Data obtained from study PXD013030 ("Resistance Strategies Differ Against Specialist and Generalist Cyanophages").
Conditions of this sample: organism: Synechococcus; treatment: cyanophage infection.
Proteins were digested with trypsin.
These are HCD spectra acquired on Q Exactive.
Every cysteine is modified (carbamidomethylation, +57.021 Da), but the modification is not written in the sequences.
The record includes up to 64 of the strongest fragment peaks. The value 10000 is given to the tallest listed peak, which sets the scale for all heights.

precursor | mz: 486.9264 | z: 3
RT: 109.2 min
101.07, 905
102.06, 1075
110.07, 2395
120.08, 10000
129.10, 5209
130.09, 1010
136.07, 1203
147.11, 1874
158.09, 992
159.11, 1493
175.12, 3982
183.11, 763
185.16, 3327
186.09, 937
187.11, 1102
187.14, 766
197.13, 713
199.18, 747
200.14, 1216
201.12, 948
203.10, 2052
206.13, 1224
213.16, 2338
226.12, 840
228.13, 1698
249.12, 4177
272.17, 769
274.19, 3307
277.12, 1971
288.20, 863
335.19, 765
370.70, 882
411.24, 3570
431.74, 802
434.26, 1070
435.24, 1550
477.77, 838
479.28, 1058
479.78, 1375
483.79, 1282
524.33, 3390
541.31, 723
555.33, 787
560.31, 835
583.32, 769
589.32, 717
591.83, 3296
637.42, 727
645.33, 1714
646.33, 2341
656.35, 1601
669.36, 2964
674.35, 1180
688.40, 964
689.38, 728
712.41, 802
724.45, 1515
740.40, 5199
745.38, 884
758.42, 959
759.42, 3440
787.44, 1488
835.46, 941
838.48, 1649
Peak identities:
* 175.12 = y1
* 274.19 = y2
* 411.24 = y3
* 206.13 = y3^2+
* 524.33 = y4
* 724.45 = y6
* 838.48 = y7
* 483.79 = y8^2+
* 541.31 = y9^2+
* 591.83 = y10^2+
* 656.35 = y11^2+
* 277.12 = b2
* 158.09 = y1-NH3
* 583.32 = y10-NH3^2+
* 249.12 = a2
* 183.11 = internal-SL-H2O
* 201.12 = internal-SL
* 102.06 = Imm-E
* 110.07 = Imm-H
* 120.08 = Imm-F
Putative IDs:
- FETDKNSLLHVR [high, 99%]
Modified residues: none | Monoisotopic mass: 1457.7627 Da | Precursor mass error: -3.6 ppm | Intensity explained: 43% | Cleavages seen: 10 of 11 | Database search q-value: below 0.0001 | Measured neutral mass: 1457.757 Da | Order not shown by the fragments: S7-L8